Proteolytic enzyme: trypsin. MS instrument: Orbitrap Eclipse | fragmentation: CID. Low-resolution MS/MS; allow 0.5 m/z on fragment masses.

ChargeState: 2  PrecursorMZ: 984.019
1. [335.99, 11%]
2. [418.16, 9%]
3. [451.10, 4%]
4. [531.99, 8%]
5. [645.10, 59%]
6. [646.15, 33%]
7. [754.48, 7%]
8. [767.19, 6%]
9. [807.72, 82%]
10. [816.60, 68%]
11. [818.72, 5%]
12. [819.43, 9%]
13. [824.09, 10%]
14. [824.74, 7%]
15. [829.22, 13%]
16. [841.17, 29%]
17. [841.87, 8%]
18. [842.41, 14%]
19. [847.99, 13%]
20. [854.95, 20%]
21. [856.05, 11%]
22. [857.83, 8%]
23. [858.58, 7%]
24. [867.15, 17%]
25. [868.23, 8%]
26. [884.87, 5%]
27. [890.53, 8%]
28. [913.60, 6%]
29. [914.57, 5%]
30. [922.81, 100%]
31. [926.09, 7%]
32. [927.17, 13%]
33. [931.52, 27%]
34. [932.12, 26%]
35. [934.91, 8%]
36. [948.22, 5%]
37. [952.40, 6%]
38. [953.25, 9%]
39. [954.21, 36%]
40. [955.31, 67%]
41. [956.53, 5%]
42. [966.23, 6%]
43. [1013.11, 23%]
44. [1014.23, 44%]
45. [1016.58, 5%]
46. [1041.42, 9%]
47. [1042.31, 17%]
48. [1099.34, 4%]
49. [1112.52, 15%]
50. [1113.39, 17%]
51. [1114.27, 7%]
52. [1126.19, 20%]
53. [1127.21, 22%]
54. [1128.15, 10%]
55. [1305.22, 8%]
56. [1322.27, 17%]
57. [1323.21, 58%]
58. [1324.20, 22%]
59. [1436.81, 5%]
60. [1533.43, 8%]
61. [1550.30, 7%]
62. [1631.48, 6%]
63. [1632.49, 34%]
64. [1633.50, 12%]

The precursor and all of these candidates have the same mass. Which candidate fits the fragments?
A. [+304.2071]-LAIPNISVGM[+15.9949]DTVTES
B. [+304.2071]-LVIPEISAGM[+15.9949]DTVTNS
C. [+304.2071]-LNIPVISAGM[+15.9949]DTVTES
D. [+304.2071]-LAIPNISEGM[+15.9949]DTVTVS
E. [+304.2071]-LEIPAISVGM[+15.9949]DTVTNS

Answer C: [+304.2071]-LNIPVISAGM[+15.9949]DTVTES.

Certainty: 0.99
Fragment annotation: y3 335.99 | y8 854.95 | y9 926.09 | y10 1013.11 | y11 1126.19 | y13 1322.27 | b1 418.16 | b2 531.99 | b3 645.10 | b5 841.17 | b6 954.21 | b7 1041.42 | b8 1112.52 | b13 1631.48 | b5-17 824.09 | b3 isotope 646.15 | y8 isotope 856.05